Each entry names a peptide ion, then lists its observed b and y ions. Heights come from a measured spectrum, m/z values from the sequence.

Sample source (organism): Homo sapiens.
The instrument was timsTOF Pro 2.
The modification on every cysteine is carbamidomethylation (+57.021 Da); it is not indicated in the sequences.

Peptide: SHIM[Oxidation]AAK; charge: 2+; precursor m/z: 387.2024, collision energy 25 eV
218.150=999 (y2)
225.098=670 (b2)
289.187=599 (y3)
338.182=470 (b3)
436.222=611 (y4)
485.218=564 (b4)
549.307=658 (y5)
556.255=458 (b5)
627.292=552 (b6)
686.365=294 (y6)

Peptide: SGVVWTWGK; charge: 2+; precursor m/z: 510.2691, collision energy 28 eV
244.129=314 (b3)
343.198=339 (b4)
390.214=364 (y3)
491.261=487 (y4)
529.277=253 (b5)
677.341=900 (y5)
776.409=999 (y6)
875.477=160 (y7)
932.499=136 (y8)

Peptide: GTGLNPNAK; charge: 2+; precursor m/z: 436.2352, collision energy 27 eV
218.150=98 (y2)
329.182=189 (b4)
332.193=185 (y3)
429.246=999 (y4)
540.278=83 (b6)
543.289=802 (y5)
656.373=178 (y6)
713.394=946 (y7)
814.442=166 (y8)

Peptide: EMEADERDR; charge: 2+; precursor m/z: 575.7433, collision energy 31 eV
261.090=333 (b2)
290.146=611 (y2)
390.133=166 (b3)
446.247=500 (y3)
575.290=999 (y4)
576.197=375 (b5)
690.317=791 (y5)
705.240=166 (b6)
761.354=583 (y6)
861.341=347 (b7)
890.396=153 (y7)
976.368=278 (b8)

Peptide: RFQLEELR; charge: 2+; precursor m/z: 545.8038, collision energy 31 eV
288.203=999 (y2)
417.246=632 (y3)
432.235=255 (b3)
545.319=591 (b4)
546.288=459 (y4)
659.372=265 (y5)
674.362=214 (b5)
787.431=102 (y6)
803.405=775 (b6)
916.489=102 (b7)
934.499=347 (y7)

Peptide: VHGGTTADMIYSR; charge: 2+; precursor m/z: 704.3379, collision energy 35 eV
237.135=803 (b2)
425.214=565 (y3)
452.225=543 (b5)
669.339=890 (y5)
739.337=239 (b8)
784.366=500 (y6)
983.461=999 (b10)
1114.520=608 (y10)
1171.541=456 (y11)